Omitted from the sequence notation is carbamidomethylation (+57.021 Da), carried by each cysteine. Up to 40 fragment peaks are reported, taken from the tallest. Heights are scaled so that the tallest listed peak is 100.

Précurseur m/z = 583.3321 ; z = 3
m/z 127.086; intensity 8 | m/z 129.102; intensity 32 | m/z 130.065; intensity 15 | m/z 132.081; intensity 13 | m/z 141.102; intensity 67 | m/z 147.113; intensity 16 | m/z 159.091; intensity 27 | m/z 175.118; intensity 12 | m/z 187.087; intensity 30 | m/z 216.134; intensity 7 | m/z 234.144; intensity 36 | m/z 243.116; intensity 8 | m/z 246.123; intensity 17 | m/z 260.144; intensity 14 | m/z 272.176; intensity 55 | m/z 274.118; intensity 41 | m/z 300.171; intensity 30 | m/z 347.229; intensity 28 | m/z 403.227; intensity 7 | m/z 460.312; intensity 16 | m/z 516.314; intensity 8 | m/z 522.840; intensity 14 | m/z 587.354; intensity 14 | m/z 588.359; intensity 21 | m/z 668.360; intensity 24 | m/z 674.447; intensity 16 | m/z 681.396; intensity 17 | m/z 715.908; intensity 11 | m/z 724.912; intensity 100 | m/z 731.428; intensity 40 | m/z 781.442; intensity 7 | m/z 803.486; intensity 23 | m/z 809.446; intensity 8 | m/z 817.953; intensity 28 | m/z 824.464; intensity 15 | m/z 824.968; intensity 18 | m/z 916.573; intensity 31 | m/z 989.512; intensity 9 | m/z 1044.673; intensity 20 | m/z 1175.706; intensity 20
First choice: LWSWMKLETIILSK, probability 99%
Mods: none
Molecular formula: C84H134N18O20S
Calculated monoisotopic mass: 1746.9742 Da
Error: +0.1 ppm
Explained intensity: 68%
Bonds covered: 12 of 13
Identified fragments: 147.113 [y1+]; 234.144 [y2+]; 347.229 [y3+]; 460.312 [y4+]; 674.447 [y6+]; 803.486 [y7+]; 916.573 [y8+]; 1044.673 [y9+]; 522.840 [y9++]; 1175.706 [y10+]; 588.359 [y10++]; 681.396 [y11++]; 724.912 [y12++]; 817.953 [y13++]; 300.171 [b2+]; 129.102 [y1-H2O+]; 216.134 [y2-H2O+]; 715.908 [y12-H2O++]; 809.446 [y13-NH3++]; 272.176 [a2+]; 246.123 [int(WS-CO)]; 260.144 [int(MK)]; 274.118 [int(WS)]; 159.091 [imm W]

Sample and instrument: Conditions of this sample: run type: standard. Which fragmentation method? HCD. Material: synthetic peptides.